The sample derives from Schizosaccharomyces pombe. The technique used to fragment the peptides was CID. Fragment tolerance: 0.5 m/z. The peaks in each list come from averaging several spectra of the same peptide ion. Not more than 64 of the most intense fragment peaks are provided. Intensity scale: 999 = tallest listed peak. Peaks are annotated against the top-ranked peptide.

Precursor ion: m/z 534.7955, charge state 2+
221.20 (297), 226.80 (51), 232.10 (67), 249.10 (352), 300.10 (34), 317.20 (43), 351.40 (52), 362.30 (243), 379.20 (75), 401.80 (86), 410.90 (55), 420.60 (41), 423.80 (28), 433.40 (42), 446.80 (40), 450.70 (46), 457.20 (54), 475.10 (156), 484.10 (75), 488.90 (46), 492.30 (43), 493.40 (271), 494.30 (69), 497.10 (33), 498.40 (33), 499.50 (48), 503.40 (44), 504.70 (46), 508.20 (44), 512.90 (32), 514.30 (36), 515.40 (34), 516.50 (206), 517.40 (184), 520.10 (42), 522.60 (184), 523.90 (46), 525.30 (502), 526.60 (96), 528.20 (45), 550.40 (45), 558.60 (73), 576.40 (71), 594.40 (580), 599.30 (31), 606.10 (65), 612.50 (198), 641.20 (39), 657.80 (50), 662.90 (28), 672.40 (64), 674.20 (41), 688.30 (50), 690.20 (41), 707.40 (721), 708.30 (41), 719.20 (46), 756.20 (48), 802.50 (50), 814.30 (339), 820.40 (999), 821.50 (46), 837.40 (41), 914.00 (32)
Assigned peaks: y(2) +GR at 232.10, y(3) +F at 379.20, y(4) +N at 493.40, y(5) +T at 594.40, y(6) +L at 707.40, y(7) +I at 820.40, b(2) +TF at 249.10, b(3) +I at 362.30, b(7) at 837.40, y(7)-H2O at 802.50, y(7)-H2O^2 at 401.80, b(4)-H2O at 457.20, b(6)-H2O at 672.40, a(2) at 221.20, precursor-H2O^2 at 525.30, precursor-NH3^2 at 526.60, y(4) isotope at 494.30, y(6) isotope at 708.30, y(7) isotope at 821.50
Top candidate: TFILTNFGR 0.99
Modifications: none | Chemical formula: C50H77N13O13 | Intensity explained: 61% | Taxon: Schizosaccharomyces pombe